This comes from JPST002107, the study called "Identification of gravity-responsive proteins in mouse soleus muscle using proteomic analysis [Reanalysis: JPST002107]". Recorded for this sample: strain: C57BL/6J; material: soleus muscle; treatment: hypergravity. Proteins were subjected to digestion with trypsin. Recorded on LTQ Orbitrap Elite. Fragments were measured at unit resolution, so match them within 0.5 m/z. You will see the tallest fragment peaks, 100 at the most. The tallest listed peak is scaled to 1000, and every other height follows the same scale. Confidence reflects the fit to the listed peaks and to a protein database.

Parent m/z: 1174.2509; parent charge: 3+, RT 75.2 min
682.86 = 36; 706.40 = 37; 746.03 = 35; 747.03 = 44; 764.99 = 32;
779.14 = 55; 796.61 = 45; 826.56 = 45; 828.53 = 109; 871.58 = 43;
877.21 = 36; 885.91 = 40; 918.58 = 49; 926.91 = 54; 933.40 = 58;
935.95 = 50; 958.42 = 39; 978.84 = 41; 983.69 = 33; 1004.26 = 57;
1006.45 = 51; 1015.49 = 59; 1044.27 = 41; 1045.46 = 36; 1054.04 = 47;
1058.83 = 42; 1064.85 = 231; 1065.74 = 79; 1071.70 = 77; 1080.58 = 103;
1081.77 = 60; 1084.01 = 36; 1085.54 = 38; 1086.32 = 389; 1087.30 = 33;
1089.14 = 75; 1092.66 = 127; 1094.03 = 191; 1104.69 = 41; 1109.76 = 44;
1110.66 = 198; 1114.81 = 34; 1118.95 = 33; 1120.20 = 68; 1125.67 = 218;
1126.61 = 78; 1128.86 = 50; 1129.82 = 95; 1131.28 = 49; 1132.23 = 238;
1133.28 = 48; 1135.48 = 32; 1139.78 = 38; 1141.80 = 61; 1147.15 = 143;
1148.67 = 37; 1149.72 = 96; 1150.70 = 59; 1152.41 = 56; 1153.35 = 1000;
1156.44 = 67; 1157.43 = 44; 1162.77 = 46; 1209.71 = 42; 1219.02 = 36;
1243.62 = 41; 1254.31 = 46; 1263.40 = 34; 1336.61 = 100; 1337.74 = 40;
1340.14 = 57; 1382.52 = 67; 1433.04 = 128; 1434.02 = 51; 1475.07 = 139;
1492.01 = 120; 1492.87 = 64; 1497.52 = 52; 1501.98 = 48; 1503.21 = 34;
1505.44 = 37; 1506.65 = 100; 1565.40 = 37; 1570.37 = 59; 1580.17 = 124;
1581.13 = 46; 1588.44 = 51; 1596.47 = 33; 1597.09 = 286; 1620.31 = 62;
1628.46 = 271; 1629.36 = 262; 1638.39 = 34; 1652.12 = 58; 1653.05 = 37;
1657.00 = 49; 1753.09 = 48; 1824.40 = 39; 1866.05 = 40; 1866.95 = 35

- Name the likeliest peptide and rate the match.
  1. AGHPFM(ox)WNEHLGYVLTC(cam)PSNLGTGLRGGVHVK, 99%

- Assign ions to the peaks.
  y16++: 826.56
b14++: 828.53
b17++: 1015.49
y20++: 1064.85
y11: 1080.58
y11 M+1: 1081.77
b9: 1086.32
b9 M+1: 1087.30
b30+++: 1092.66
b31+++ or y30-H2O+++: 1125.67
y22++: 1149.72
b11: 1336.61
b11 M+1: 1337.74
y26++: 1433.04
y15 or b27++: 1492.01
y27++: 1506.65
y28++: 1580.17
y29++: 1628.46
y18: 1866.05
y18 M+1: 1866.95

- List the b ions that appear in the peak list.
  b9, b11, b14, b17 and b30.

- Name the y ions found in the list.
  y11, y16, y18, y20, y22, y26, y27, y28 and y29.

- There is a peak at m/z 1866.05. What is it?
  Ion: y18. m/z: 1866.05. Corresponds to the last 18 residues (LTCPSNLGTGLRGGVHVK), charge 1+.

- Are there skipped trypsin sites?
  1 missed: after R26.